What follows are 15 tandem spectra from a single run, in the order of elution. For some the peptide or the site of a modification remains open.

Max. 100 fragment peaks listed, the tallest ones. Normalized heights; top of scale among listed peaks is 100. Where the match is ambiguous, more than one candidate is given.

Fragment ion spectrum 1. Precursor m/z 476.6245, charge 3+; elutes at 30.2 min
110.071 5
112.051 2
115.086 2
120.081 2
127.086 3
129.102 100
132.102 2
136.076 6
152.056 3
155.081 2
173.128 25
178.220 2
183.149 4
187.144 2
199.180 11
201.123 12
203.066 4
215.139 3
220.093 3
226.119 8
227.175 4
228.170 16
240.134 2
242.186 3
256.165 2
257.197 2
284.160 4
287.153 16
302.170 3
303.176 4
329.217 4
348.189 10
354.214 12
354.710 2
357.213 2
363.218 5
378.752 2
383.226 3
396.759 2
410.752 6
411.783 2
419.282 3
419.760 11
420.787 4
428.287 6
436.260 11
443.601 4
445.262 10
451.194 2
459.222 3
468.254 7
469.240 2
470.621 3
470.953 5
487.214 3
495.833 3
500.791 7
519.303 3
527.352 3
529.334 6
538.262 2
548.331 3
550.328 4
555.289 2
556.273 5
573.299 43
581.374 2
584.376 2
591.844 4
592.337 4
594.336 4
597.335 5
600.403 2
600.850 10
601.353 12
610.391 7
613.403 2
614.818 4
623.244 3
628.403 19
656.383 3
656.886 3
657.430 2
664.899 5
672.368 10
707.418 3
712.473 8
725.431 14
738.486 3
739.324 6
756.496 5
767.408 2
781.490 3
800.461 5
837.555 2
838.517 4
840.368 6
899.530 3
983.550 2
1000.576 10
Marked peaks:
mz,ion
220.09,y2+
348.19,y3+
573.30,y5+
287.15,y5++
672.37,y6+
800.46,y7+
899.53,y8+
1000.58,y9+
500.79,y9++
550.33,y10++
600.85,y11++
664.90,y12++
443.60,y12+++
228.17,b2+
329.22,b3+
428.29,b4+
529.33,b5+
628.40,b6+
756.50,b7+
378.75,b7++
203.07,y2-NH3+
459.22,y4-NH3+
555.29,y5-H2O+
556.27,y5-NH3+
983.55,y9-NH3+
591.84,y11-H2O++
592.34,y11-NH3++
656.38,y12-NH3++
256.17,b5-H2O++
610.39,b6-H2O+
738.49,b7-H2O+
837.56,b8-H2O+
419.28,b8-H2O++
470.62,prec-H2O+++
470.95,prec-NH3+++
284.16,int TVT-H2O
302.17,int TVT
354.21,int PQK
468.25,int PQKN
601.35,y11++ 13C
656.89,y12-NH3++ 13C
Match: VKTVTVKVPQKNS
Confidence: high, 99%
Not ruled out: none found
Bonds covered: 10 of 12

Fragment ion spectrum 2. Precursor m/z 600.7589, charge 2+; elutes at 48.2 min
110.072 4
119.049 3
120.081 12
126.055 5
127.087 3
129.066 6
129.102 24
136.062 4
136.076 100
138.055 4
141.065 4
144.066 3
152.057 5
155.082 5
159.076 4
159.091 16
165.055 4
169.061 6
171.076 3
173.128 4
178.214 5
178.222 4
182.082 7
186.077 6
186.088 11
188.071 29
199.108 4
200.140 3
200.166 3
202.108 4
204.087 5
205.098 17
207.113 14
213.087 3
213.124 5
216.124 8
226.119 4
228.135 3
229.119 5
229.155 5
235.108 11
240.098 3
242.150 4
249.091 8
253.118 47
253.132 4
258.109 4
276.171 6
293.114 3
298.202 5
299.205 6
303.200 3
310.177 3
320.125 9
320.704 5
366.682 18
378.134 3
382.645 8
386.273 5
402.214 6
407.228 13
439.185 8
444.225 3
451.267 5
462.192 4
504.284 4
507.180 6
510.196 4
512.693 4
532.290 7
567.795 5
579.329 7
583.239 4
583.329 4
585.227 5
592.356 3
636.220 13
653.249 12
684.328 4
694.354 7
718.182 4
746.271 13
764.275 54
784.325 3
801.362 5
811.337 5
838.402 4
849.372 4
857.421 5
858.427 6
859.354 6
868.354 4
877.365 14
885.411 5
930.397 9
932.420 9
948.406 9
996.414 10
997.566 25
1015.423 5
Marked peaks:
mz,ion
253.12,y2+
694.35,y6+
249.09,b2+
378.13,b3+
507.18,b4+
636.22,b5+
764.28,b6+
877.37,b7+
948.41,b8+
235.11,y2-H2O+
746.27,b6-H2O+
859.35,b7-H2O+
930.40,b8-H2O+
849.37,a7+
136.08,immonium Y
Match: M(ox)TEEEQIAYA
Confidence: fairly high, 95%
Not ruled out: none found
Bonds covered: 7 of 9

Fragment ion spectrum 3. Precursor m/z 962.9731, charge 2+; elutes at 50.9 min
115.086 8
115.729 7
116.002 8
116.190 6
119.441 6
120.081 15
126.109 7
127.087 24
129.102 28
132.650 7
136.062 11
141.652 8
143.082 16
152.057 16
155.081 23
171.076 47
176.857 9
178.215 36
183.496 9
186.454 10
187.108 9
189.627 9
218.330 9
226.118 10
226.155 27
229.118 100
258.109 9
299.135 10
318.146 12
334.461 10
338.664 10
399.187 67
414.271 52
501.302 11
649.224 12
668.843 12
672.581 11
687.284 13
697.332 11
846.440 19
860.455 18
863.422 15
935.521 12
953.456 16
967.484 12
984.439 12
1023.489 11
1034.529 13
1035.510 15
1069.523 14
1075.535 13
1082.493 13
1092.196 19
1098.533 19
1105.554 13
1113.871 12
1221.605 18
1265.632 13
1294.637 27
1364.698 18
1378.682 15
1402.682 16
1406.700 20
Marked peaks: none made
Match: none found

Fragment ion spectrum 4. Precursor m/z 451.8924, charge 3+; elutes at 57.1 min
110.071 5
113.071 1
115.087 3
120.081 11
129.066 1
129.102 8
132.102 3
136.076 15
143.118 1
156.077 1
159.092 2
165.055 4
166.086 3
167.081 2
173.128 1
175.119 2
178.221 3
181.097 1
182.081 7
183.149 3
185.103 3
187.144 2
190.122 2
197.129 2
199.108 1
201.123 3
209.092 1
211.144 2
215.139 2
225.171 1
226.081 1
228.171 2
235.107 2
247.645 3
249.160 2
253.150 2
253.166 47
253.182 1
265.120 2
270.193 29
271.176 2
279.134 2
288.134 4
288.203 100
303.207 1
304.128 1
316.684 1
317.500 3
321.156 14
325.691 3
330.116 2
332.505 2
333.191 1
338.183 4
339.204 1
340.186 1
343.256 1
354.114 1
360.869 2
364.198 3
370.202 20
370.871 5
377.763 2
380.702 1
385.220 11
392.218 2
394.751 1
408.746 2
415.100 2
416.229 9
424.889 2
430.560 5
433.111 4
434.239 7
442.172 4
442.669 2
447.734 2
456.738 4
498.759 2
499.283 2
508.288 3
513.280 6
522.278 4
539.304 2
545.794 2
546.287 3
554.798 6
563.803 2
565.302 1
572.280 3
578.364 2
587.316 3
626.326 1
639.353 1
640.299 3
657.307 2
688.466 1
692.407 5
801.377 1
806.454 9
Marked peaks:
mz,ion
182.08,y1+
270.19,b2+
385.22,b3+
522.28,b4+
325.69,b5++
456.74,b7++
513.28,b8++
265.12,y2-CH4SO+
640.30,y5-CH4SO+
253.17,b2-NH3+
316.68,b5-H2O++
447.73,b7-H2O++
430.56,prec-CH4SO+++
110.07,immonium H
120.08,immonium F
136.08,immonium Y
Match: RLDHKFDLM(ox)Y
Confidence: fairly high, 95%
Not ruled out: none found
Bonds covered: 7 of 9

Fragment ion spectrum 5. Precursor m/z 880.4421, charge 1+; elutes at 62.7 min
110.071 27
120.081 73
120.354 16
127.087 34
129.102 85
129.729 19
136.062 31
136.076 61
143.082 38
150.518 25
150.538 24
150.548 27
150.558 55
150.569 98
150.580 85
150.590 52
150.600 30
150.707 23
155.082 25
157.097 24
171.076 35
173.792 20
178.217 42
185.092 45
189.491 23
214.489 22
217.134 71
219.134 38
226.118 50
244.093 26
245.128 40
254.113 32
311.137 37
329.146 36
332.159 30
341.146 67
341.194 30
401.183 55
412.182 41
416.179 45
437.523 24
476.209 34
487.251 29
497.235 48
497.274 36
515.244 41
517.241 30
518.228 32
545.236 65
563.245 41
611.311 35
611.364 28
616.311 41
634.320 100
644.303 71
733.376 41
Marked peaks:
mz,ion
219.13,y2+
733.38,y8+
245.13,b2+
332.16,b3+
476.21,b5+
563.25,b6+
401.18,b4-H2O+
545.24,b6-H2O+
644.30,b7-H2O+
217.13,a2+
329.15,int PSSG
416.18,int PSSGS
515.24,int PSSGSV
120.08,immonium F
Match: FPSSGSVSL
Confidence: fairly high, 95%
Not ruled out: none found
Bonds covered: 6 of 8

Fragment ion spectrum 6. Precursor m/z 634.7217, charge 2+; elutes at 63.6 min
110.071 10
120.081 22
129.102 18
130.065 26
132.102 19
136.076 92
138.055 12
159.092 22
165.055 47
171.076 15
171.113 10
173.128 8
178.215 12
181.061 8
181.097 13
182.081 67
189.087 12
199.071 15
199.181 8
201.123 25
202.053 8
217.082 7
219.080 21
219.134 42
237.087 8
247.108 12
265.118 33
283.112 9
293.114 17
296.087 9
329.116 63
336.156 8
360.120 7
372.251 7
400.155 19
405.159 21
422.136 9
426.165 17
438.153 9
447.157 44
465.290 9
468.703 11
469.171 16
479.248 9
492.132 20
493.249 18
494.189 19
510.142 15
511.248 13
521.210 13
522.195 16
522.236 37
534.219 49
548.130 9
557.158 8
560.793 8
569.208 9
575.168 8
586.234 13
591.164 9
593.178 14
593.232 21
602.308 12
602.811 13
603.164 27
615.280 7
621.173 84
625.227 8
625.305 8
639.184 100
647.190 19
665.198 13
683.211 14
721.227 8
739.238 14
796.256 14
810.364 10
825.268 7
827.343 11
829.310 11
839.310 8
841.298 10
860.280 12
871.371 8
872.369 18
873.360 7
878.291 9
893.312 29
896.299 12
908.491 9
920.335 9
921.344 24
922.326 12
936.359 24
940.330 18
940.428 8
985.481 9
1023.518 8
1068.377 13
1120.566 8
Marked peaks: none made
Match: no peptide assigned

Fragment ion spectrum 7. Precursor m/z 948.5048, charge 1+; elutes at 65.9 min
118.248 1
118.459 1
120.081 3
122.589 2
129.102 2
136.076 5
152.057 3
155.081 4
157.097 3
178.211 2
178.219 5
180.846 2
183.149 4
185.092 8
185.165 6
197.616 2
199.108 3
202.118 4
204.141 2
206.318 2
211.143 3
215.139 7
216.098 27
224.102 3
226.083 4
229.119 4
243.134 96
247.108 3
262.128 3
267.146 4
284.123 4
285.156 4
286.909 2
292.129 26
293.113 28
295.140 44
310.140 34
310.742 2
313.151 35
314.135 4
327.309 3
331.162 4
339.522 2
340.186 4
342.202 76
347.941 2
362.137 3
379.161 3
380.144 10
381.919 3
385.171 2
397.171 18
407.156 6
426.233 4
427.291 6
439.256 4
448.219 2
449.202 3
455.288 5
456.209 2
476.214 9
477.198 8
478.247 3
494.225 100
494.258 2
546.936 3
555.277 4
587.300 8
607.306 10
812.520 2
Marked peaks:
mz,ion
310.14,y2+
397.17,y3+
494.23,y4+
607.31,y5+
243.13,b2+
342.20,b3+
455.29,b4+
292.13,y2-H2O+
379.16,y3-H2O+
476.21,y4-H2O+
477.20,y4-NH3+
215.14,a2+
427.29,a4+
157.10,int PS-CO
183.15,int IP-CO
185.09,int PS
211.14,int IP
216.10,int SQ
229.12,int EV
295.14,int PSQ-H2O
313.15,int PSQ
426.23,int IPSQ
439.26,int EVIP
136.08,immonium Y
Match: LEVIPSQY
Confidence: fairly high, 95%
Not ruled out: none found
Bonds covered: 5 of 7

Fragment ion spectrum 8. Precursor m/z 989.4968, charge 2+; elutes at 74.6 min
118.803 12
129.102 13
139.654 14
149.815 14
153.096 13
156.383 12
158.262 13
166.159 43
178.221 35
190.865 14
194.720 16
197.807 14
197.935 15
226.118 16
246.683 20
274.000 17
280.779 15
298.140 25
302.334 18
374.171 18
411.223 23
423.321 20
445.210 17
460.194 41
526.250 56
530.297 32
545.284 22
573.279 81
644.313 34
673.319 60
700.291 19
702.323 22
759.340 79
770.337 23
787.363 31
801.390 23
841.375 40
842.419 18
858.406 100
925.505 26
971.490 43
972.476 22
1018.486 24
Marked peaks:
mz,ion
374.17,b3+
445.21,b4+
673.32,b6+
787.36,b7+
858.41,b8+
971.49,b9+
770.34,b7-NH3+
841.38,b8-NH3+
298.14,int PEA
411.22,int PEAL
526.25,int PEALD
573.28,int PGRFD
Match: FPEALDNALIRPGRFDM(ox)
Confidence: very low, 30%
Not ruled out: FPEALDNALIRP(ox)GRFDM, very low, 5%

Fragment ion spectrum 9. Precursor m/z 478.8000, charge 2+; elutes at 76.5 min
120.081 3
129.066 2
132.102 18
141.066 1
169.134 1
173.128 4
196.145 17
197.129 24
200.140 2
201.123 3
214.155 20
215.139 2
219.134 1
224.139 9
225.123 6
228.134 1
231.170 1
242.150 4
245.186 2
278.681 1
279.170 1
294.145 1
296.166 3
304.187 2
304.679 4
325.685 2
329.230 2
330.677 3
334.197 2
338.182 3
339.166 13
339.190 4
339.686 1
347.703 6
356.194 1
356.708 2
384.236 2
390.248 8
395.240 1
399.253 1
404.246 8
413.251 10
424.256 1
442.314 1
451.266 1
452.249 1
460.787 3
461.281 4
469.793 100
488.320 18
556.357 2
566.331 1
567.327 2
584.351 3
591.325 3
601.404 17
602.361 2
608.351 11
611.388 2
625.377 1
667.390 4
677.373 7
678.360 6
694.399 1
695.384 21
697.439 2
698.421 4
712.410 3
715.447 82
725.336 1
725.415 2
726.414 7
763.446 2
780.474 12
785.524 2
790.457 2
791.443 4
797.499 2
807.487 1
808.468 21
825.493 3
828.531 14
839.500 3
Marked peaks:
mz,ion
132.10,y1+
245.19,y2+
488.32,y4+
601.40,y5+
715.45,y6+
828.53,y7+
242.15,b2+
356.19,b3+
625.38,b5+
712.41,b6+
356.71,b6++
825.49,b7+
413.25,b7++
697.44,y6-H2O+
698.42,y6-NH3+
224.14,b2-H2O+
225.12,b2-NH3+
338.18,b3-H2O+
339.17,b3-NH3+
451.27,b4-H2O+
452.25,b4-NH3+
608.35,b5-NH3+
304.19,b5-H2O++
304.68,b5-NH3++
694.40,b6-H2O+
695.38,b6-NH3+
347.70,b6-H2O++
807.49,b7-H2O+
808.47,b7-NH3+
404.25,b7-H2O++
214.16,a2+
797.50,a7+
469.79,prec-H2O++
173.13,int SL-CO
200.14,int LN-CO
201.12,int SL
228.13,int LN
384.24,int NLR
Match: QLNLRSLL
Confidence: high, 98%
Not ruled out: none found
Bonds covered: 7 of 7

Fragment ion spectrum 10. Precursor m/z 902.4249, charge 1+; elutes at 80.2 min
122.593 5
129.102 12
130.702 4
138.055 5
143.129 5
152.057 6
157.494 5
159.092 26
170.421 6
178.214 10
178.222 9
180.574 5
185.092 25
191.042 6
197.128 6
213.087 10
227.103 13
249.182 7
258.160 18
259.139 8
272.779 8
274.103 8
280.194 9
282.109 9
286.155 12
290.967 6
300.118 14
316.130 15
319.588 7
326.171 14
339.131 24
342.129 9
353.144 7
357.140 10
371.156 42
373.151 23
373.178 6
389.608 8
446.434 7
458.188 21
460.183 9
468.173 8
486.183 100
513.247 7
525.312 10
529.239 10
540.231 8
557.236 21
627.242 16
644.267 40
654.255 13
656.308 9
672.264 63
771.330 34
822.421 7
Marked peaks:
mz,ion
213.09,b2+
300.12,b3+
357.14,b4+
486.18,b5+
672.26,b6+
771.33,b7+
339.13,b4-H2O+
468.17,b5-H2O+
654.26,b6-H2O+
185.09,a2+
458.19,a5+
644.27,a6+
258.16,int WV-CO
274.10,int SGE
286.16,int WV
316.13,int EW
371.16,int PSGE
373.15,int GEW
460.18,int SGEW
557.24,int PSGEW
656.31,int PSGEWV
159.09,immonium W
Match: DPSGEWVL
Confidence: medium, 70%
Not ruled out: SPDGEWLV, very low, 20%

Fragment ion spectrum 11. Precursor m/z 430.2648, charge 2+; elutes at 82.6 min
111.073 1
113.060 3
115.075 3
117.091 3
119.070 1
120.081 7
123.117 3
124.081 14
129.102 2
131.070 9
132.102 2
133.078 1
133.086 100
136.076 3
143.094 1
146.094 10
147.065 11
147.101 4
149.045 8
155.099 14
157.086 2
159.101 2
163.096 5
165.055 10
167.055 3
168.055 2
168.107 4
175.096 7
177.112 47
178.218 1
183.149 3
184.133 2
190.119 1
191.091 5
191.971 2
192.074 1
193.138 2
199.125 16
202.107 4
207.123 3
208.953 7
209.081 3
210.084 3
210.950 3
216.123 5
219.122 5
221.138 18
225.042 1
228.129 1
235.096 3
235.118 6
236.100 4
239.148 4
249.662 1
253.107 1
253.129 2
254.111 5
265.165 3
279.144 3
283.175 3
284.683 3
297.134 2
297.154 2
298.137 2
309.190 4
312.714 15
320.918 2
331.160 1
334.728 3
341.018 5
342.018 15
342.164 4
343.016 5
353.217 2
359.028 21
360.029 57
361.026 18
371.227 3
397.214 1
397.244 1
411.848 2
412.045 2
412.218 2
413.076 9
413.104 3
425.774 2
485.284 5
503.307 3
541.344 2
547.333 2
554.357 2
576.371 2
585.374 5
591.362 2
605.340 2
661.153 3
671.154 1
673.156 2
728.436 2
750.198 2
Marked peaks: none made
Match: not identified

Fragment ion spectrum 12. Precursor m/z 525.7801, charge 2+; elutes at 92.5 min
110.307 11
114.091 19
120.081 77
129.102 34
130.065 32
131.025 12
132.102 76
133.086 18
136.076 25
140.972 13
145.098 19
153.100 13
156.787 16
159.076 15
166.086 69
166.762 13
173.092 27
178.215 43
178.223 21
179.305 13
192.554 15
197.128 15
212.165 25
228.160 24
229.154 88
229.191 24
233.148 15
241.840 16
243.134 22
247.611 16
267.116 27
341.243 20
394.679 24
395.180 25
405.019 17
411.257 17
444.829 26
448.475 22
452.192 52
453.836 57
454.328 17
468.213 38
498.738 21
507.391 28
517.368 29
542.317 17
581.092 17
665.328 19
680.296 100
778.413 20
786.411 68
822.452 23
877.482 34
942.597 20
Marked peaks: none made
Match: unassigned

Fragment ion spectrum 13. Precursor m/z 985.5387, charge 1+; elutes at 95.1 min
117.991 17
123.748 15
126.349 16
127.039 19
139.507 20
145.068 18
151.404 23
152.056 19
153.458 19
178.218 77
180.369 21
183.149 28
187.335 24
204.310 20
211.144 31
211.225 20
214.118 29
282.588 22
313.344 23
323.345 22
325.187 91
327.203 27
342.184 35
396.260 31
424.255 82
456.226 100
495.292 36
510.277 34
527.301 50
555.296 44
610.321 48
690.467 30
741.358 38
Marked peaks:
mz,ion
327.20,b3+
424.26,b4+
495.29,b5+
610.32,b6+
741.36,b7+
396.26,a4+
Match: NIVPADMLL
Confidence: fairly high, 90%
Not ruled out: MPLNVADLI, very low, 5%
Bonds covered: 5 of 8

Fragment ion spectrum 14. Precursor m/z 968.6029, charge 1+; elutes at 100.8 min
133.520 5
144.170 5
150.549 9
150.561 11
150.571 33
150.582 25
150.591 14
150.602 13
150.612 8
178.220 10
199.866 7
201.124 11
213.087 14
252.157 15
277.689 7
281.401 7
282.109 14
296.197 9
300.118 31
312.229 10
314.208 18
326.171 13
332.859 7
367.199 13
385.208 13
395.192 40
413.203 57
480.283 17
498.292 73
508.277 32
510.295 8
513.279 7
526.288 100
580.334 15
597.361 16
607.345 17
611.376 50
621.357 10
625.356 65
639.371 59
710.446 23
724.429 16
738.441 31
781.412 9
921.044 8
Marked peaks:
mz,ion
326.17,b3+
413.20,b4+
526.29,b5+
639.37,b6+
738.44,b7+
312.23,y3-H2O+
395.19,b4-H2O+
508.28,b5-H2O+
621.36,b6-H2O+
385.21,a4+
498.29,a5+
611.38,a6+
710.45,a7+
282.11,int PDS-H2O
296.20,int SLL-H2O
300.12,int PDS
314.21,int SLL
625.36,int PDSLLV
Match: LPDSLLVVL
Confidence: fairly high, 95%
Not ruled out: none found
Bonds covered: 5 of 8

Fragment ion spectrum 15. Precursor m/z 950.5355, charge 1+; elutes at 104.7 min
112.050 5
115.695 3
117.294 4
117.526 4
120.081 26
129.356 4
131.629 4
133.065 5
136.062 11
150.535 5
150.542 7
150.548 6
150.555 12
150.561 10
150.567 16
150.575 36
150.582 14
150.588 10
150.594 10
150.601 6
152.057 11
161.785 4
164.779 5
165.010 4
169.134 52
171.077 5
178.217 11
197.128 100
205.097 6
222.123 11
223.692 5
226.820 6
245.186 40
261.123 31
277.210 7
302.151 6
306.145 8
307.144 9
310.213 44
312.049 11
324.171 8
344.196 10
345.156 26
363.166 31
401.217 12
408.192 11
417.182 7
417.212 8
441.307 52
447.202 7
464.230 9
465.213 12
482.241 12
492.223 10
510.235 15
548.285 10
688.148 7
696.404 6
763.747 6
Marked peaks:
mz,ion
245.19,y2+
441.31,y4+
306.15,b3+
363.17,b4+
510.24,b5+
345.16,b4-H2O+
492.22,b5-H2O+
482.24,a5+
302.15,int GFP
310.21,int PVI
344.20,int FPV
401.22,int GFPV
120.08,immonium F
Match: SAFGFPVIL
Confidence: medium, 70%
Not ruled out: FTNFPVLI, very low, 15%

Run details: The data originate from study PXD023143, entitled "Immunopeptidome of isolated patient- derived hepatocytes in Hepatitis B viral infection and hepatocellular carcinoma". The sample is from Homo sapiens. The study maps HLA class I peptides presented by primary hepatocytes isolated from liver tissue of patients with HBV infection and/or hepatocellular carcinoma, to find HBV-derived and tumour-associated antigen peptides for immunotherapy. Hepatocytes from tumour-free and tumour tissues were isolated without perfusion, HLA-I complexes were immunoprecipitated, and the eluted peptides were identified by LC-MS/MS. Recorded for this sample: extract: HLA-I bound peptides (immunoprecipitation). There was no protease digestion in this experiment. How were the spectra acquired? On Orbitrap Fusion Lumos, using HCD.